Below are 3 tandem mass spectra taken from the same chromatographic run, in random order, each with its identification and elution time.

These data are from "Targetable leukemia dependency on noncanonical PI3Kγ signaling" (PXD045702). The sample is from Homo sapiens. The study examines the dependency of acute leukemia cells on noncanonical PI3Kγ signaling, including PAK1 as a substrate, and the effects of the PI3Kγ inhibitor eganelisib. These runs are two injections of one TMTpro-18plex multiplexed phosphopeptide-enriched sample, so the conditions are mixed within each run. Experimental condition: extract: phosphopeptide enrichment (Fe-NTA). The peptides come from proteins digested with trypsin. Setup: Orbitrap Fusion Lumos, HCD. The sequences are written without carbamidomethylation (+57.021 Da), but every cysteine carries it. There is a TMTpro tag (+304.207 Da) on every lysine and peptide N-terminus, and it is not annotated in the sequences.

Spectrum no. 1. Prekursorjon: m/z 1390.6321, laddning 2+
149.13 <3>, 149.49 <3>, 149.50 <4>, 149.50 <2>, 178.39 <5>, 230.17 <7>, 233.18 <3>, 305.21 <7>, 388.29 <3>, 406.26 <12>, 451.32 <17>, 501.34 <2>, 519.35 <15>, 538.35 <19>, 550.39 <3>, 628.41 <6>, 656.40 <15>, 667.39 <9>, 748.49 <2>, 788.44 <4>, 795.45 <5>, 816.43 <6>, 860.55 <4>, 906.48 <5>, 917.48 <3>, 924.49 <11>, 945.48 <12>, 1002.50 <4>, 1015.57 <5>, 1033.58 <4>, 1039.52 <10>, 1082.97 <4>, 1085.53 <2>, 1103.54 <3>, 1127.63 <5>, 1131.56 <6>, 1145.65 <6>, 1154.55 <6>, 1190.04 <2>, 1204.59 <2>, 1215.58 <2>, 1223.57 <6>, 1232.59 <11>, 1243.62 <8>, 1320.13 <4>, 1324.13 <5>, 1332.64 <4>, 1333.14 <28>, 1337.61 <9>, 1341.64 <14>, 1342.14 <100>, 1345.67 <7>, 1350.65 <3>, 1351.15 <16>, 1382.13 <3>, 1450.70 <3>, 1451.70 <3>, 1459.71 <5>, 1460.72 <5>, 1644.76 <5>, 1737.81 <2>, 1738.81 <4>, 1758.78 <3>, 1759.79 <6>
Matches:
1. TLHCEGTEINS[+79.9663]DDEQESK	very strong
Identified fragments: tag ion (305.21), b1 (406.26), y1 (451.32), b2-H2O (501.34), b2 (519.35), y2 (538.35), a3 (628.41), b3 (656.40), y3 (667.39), a4 (788.44), y4 (795.45), b4 (816.43), y5-H2O (906.48), a5 (917.48), y5 (924.49), b5 (945.48), b6 (1002.50), y6 (1039.52), b7-H2O (1085.53), b7 (1103.54), y7 (1154.55), a8 (1204.59), y8-H3PO4 (1223.57), b8 (1232.59), y9-H3PO4 (1337.61), prec-H3PO4²⁺ (1341.64), b9 (1345.67), prec-NH3²⁺ (1382.13), y10-H3PO4 (1450.70), y10-H3PO4 13C (1451.70), b10 (1459.71), b10 13C (1460.72), y13-H3PO4 (1737.81), y13-H3PO4 13C (1738.81), b13-H3PO4 (1758.78), b13-H3PO4 13C (1759.79)
RT: 21.4 min

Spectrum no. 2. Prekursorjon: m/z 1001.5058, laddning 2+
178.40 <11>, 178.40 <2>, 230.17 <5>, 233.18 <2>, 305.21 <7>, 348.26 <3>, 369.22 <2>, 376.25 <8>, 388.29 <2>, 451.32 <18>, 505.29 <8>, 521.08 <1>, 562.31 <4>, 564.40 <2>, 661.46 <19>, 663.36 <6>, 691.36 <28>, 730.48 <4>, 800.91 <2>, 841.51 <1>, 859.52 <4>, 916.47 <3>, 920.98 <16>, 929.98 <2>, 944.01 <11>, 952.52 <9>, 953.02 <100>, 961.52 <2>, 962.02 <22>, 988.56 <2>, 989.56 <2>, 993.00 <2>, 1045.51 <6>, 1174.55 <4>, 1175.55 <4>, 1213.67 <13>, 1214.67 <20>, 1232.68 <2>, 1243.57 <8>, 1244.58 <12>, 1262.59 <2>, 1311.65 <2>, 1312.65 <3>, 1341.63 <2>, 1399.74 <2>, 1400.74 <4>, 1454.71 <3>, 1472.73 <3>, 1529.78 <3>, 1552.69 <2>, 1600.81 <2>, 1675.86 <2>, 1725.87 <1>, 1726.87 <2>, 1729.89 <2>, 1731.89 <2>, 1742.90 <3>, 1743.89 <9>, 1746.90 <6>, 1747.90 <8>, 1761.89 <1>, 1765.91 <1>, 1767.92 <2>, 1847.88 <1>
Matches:
1. AEGEPQEES[+79.9663]PLK	very strong
Identified fragments: tag ion (305.21), a1 (348.26), b1 (376.25), y1 (451.32), b2 (505.29), b3 (562.31), y2 (564.40), y3 (661.46), a4 (663.36), b4 (691.36), y4-H3PO4 (730.48), y5-H3PO4 (859.52), b6 (916.47), prec-H3PO4²⁺ (952.52), y6-H3PO4 (988.56), prec-NH3²⁺ (993.00), b7 (1045.51), b8 (1174.55), b8 13C (1175.55), y8-H3PO4 (1213.67), b9-H3PO4 (1243.57), y8 (1311.65), y10-H3PO4 (1399.74)
RT: 28.4 min

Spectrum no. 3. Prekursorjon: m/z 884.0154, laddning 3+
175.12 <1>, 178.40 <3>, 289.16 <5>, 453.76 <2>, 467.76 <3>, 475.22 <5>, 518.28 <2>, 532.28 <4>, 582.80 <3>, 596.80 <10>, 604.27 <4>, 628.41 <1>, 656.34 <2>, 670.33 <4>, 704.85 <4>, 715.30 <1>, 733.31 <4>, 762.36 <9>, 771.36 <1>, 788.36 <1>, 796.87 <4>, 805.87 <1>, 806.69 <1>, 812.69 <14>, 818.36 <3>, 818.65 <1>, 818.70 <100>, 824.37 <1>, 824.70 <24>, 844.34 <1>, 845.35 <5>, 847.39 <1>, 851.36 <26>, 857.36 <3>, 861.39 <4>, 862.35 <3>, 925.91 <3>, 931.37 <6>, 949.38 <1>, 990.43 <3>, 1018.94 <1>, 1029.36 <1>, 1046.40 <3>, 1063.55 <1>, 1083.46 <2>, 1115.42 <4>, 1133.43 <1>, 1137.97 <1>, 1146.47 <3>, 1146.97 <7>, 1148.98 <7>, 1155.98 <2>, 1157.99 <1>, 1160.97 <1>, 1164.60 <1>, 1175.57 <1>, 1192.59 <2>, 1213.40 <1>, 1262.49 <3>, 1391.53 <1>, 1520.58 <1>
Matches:
1. RIACEEEFS[+79.9663]DS[+79.9663]EEEGEGGR	very strong
Identified fragments: y1 (175.12), y3 (289.16), b5²⁺ (467.76), y5 (475.22), b6²⁺ (532.28), b7²⁺ (596.80), y6 (604.27), b3-NH3 (628.41), b8²⁺ (670.33), b9-H3PO4²⁺ (704.85), y7-H2O (715.30), y7 (733.31), b10-H3PO4²⁺ (762.36), y8-H2O (844.34), prec-H3PO4³⁺ (851.36), y8 (862.35), y9-H3PO4 (931.37), y9 (1029.36), y10-H3PO4 (1046.40), b6 (1063.55), b17-H3PO4²⁺ (1160.97), a7 (1164.60), b7-NH3 (1175.57), b7 (1192.59), y11-H3PO4 (1213.40)
RT: 23.0 min